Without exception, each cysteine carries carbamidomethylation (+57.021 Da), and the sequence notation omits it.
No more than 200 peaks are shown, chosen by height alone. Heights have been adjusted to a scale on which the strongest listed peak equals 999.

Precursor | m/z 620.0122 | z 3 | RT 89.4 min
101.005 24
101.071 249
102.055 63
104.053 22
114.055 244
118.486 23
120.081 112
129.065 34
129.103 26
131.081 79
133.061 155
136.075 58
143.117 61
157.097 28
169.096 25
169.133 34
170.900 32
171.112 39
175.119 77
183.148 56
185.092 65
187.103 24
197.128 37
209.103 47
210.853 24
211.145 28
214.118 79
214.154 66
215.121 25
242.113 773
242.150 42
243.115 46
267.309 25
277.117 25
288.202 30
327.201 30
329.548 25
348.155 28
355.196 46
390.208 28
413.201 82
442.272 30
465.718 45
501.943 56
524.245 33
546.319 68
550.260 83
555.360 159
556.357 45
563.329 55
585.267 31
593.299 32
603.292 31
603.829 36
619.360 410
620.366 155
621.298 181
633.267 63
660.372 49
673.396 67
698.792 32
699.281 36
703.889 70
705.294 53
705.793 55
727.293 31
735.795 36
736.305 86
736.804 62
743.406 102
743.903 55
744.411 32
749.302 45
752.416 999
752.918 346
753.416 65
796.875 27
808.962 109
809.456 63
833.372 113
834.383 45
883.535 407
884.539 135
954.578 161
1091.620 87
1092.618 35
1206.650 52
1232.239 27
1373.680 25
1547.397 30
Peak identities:
175.119 → y1+
288.202 → y2+
673.396 → y6+
883.535 → y8+
442.272 → y8++
954.578 → y9+
1091.620 → y10+
546.319 → y10++
1206.650 → y11+
603.829 → y11++
660.372 → y12++
703.889 → y13++
752.416 → y14++
501.943 → y14+++
808.962 → y15++
114.055 → b1+
242.113 → b2+
355.196 → b3+
743.406 → y14-H2O++
214.118 → a2+
327.201 → a3+
157.097 → int. PS-CO
169.096 → int. AP
183.148 → int. IP-CO
185.092 → int. PS
209.103 → int. HA
211.145 → int. IP
214.154 → int. QI-CO
242.150 → int. QI
413.201 → int. PSLD
550.260 → int. PSLDH
621.298 → int. PSLDHA
101.071 → imm(Q)
215.121 → a2+ M+1
243.115 → b2+ M+1
743.903 → y14-H2O++ M+1
744.411 → y14-H2O++ M+2
752.918 → y14++ M+1
753.416 → y14++ M+2
884.539 → y8+ M+1
1092.618 → y10+ M+1
Peptide candidates:
  [Acetyl]-AQIPSLDHAPINLSALR [almost certain]
Modified residues: acetylation on the N-terminus
Chemical formula: C82H136N24O25
Calculated monoisotopic mass: 1857.0108 Da
Error: +2.1 ppm
Explained intensity: 65%
Bond coverage: 12 of 16
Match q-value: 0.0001
Protein match: SM/Sec1-family protein (Mp_4g15500, A0AAF6BA78)
Location: 2-18
Organism: Marchantia polymorpha
Neutral mass: 1857.015 Da
Residues whose order the peaks leave open: P10-I11, N12-A15

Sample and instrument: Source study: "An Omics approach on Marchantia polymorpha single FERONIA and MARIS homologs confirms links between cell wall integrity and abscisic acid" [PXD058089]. Taxonomy: Marchantia polymorpha. Sample details: run type: fraction series; material: thallus with rhizoids; pooled conditions: Tak-1, Tak-2, Mpfer-1, Mpmri-1; extract: strong cation exchange fractionation; fraction: SCX fraction 7. Proteins were digested with trypsin. The mass spectrometer used was Q Exactive Plus, with HCD as the fragmentation method.